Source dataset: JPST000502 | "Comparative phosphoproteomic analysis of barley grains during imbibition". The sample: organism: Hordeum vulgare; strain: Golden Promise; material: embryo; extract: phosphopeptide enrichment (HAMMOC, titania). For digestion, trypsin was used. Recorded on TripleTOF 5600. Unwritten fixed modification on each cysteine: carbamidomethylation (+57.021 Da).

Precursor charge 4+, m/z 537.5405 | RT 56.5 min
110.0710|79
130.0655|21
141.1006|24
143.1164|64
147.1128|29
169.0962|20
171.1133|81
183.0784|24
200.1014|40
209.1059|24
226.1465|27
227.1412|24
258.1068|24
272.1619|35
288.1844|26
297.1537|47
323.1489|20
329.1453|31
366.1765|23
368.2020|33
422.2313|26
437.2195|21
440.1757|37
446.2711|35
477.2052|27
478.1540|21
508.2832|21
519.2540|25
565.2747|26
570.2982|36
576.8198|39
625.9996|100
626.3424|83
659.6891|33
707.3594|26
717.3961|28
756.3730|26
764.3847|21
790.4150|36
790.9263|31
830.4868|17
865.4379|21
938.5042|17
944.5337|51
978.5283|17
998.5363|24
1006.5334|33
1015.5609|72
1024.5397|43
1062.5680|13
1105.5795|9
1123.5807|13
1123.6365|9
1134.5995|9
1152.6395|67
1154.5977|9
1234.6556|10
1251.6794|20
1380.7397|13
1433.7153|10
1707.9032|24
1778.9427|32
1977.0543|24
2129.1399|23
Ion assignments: y1 at 147.1128 | y3 at 446.2711 | y5 at 717.3961 | y6 at 830.4868 | y7 at 944.5337 | y8 at 1015.5609 | y8++ at 508.2832 | y9 at 1152.6395 | y9++ at 576.8198 | y10 at 1251.6794 | y10++ at 626.3424 | y11 at 1380.7397 | y13++ at 790.4150 | y14 at 1707.9032 | y15 at 1778.9427 | y16++ at 938.5042 | y16+++ at 625.9996 | y17 at 1977.0543 | y17+++ at 659.6891 | y18++ at 1024.5397 | b2 at 171.1133 | b3 at 272.1619 | y8-NH3 at 998.5363 | y9-H2O at 1134.5995 | y10-NH3 at 1234.6556 | b14-NH3++ at 707.3594 | a2 at 143.1164 | internal PA at 169.0962 | internal AQ at 200.1014 | internal HA at 209.1059 | internal QE at 258.1068 | internal PAQ at 297.1537 | internal HAN at 323.1489 | internal AQE at 329.1453 | internal EVH at 366.1765 | immonium H at 110.0710
Peptide: VATPAQAQEVHANLRDWLK, 0.99
Intensity explained: 68%; Cleavages seen: 15 of 18; Neutral mass: 2146.133 Da; Order taken from the database: A7-Q8, R15-D16, W17-L18